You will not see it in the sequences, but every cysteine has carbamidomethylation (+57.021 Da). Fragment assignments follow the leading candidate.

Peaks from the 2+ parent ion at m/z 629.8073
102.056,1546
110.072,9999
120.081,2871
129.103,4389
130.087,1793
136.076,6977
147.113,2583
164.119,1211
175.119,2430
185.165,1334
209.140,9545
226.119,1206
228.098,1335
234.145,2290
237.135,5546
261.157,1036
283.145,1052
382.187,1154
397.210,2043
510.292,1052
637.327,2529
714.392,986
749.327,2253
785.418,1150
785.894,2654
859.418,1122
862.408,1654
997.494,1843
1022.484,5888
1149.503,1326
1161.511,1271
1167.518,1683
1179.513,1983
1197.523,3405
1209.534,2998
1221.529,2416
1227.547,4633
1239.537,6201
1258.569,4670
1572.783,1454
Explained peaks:
147.113 → y(1)+ +K
234.145 → y(2)+ +S
397.210 → y(3)+ +Y
510.292 → y(4)+ +L
859.418 → y(7)+ +GYE
1022.484 → y(8)+ +Y
237.135 → b(2)+ +HV
749.327 → b(6)+
862.408 → b(7)+ +L
129.103 → y(1)-H2O+
130.087 → y(1)-NH3+
382.187 → b(3)-H2O+
209.140 → a(2)+
102.056 → imm(E)
110.072 → imm(H)
136.076 → imm(Y)
Candidates, best first:
1. HVYGYELYSK (firm, 99%)
Precursor mass error: -2.3 ppm; Intensity explained: 53%; From protein: Uncharacterized protein (Tb09.160.2370, Q38FF6); Position in protein: 10-19; Taxon: Trypanosoma brucei; Neutral mass: 1257.600 Da; Residues the ladder does not order: H1-V2, G4-E6

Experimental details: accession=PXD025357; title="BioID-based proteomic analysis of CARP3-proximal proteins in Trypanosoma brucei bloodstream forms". Origin (species): Trypanosoma brucei. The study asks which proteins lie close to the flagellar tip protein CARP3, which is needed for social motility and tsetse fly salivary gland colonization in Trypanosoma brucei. Recorded for this sample: material: cells; time: bloodstream form. The protease used was trypsin. The mass spectrometer was Q Exactive. The software merged each recognised isotope cluster into one peak at charge 1.